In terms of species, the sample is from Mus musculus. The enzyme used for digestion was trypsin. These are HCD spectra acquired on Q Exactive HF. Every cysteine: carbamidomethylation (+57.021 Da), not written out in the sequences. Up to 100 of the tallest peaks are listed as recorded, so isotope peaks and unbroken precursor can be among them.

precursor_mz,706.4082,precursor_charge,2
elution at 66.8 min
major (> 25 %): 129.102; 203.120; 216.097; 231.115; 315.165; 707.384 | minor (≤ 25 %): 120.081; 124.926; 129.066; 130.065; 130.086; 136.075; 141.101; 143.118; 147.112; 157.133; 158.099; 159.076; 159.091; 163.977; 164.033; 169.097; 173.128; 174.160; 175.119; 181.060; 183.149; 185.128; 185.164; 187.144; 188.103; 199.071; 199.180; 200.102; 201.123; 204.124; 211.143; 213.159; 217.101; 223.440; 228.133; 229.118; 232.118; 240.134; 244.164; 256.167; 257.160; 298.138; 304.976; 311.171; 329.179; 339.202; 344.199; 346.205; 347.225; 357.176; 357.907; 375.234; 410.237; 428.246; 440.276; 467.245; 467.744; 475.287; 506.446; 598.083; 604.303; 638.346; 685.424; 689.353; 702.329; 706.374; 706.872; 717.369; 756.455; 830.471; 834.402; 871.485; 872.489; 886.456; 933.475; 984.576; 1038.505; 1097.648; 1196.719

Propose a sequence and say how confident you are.
SQVLLDAPIQLSK (0.99)

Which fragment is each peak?
129.102 y1-H2O
130.086 y1-NH3
141.101 internal-AP-CO
147.112 y1
169.097 internal-AP
173.128 internal-LS-CO
183.149 internal-PI-CO
185.164 internal-VL-CO
188.103 a2
199.071 b2-NH3
201.123 internal-LS
211.143 internal-PI
213.159 internal-VL
216.097 b2
217.101 b2 isotope
228.133 internal-QV
229.118 internal-LD
298.138 b3-NH3
311.171 internal-QLS-H2O
315.165 b3
329.179 internal-QLS
339.202 internal-PIQ
347.225 y3
410.237 b4-H2O
428.246 b4
475.287 y4
638.346 b6-H2O
685.424 y6
756.455 y7
871.485 y8
872.489 y8 isotope
984.576 y9
1097.648 y10
1196.719 y11